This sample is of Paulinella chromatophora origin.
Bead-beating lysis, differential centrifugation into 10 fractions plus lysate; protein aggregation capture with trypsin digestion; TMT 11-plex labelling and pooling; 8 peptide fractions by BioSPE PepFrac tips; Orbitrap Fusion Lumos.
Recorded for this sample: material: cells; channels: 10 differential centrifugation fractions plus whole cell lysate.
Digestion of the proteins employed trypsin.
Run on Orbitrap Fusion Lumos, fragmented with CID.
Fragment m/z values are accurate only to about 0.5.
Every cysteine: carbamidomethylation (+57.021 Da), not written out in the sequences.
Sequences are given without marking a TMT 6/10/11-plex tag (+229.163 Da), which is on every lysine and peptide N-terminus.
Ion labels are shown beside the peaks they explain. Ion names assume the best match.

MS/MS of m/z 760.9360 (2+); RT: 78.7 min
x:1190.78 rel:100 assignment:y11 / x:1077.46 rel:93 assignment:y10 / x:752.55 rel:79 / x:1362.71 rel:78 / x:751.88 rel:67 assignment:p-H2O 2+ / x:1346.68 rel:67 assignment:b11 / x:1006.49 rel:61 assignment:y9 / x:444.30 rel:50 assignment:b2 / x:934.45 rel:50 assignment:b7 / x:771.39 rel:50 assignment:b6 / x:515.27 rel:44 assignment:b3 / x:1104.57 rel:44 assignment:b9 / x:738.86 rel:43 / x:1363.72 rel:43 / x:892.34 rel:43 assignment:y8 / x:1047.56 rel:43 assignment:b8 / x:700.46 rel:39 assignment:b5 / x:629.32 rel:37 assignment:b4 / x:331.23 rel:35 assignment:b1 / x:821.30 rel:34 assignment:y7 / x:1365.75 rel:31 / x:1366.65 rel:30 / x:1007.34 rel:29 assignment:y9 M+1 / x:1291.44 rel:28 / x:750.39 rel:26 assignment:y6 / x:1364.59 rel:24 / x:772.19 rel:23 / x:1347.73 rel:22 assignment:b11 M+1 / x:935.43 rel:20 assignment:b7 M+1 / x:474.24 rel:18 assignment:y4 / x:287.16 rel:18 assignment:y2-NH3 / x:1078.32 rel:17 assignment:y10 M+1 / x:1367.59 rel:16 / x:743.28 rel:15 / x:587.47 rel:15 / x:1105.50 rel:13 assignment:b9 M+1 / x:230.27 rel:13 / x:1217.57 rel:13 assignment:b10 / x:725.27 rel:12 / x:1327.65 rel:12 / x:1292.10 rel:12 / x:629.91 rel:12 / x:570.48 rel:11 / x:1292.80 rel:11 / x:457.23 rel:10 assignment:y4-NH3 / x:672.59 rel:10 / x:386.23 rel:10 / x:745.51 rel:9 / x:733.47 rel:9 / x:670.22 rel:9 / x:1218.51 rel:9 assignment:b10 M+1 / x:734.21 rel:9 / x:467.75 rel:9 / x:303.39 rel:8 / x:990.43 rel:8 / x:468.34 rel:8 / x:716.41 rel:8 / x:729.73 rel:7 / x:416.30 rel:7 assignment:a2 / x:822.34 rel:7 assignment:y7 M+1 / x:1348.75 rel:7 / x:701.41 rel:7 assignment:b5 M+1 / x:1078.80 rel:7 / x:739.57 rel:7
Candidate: TLANAAYLGIER
Estimated confidence: confident
Other candidates: none found
PTMs: only the fixed ones
Chemical formula: C65[13C]4H114N17[15N]O20
Precursor error: +0.9 ppm
Order taken from the database: none